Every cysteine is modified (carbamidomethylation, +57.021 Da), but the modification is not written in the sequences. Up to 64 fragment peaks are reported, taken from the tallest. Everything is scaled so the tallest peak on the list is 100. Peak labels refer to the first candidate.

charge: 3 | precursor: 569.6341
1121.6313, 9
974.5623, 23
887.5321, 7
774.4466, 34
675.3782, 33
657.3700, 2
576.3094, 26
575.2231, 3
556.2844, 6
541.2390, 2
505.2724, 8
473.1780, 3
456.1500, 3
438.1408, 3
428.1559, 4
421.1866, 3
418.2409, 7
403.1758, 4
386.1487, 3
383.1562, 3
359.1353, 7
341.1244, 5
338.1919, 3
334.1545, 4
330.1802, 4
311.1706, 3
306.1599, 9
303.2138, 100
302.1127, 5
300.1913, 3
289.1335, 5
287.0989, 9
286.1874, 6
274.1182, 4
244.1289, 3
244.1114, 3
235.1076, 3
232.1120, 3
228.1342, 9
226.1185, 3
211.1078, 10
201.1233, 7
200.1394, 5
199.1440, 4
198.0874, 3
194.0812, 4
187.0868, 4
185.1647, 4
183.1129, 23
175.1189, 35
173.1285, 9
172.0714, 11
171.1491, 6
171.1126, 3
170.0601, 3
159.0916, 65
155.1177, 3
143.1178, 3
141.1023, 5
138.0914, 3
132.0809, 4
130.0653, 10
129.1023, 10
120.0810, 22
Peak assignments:
120.0810 immonium F
143.1178 internal VA-CO
159.0916 immonium W
171.1126 internal VA
171.1491 internal VV-CO
172.0714 internal NG
173.1285 internal SI-CO
175.1189 y1
183.1129 internal SI-H2O
199.1440 internal VV
200.1394 a2
201.1233 internal SI
211.1078 b2-NH3
228.1342 b2
235.1076 internal FS
244.1289 internal DK
274.1182 internal DW-CO
286.1874 y2-NH3
287.0989 internal NGD
300.1913 internal SIV
302.1127 internal DW
303.2138 y2
306.1599 internal WF-CO
334.1545 internal WF
338.1919 y6++
359.1353 internal GDW
383.1562 b4-NH3
403.1758 internal WFS-H2O
418.2409 y3
421.1866 internal WFS
473.1780 internal NGDW
505.2724 y4
576.3094 y5
657.3700 y6-H2O
675.3782 y6
774.4466 y7
887.5321 y8
974.5623 y9
1121.6313 y10
Peptide: LNGDWFSIVVASDKR (confident)
Elemental formula: C77H119N21O23; Monoisotopic mass: 1705.8788 Da; Precursor error: +1.0 ppm; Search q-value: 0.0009; Stretches of unproven order: L1-N2, G3-W5

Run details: Sample: Rattus norvegicus. Conditions of this sample: method: nanoLC-MS/MS, data-dependent acquisition, label-free. The sample was digested using trypsin.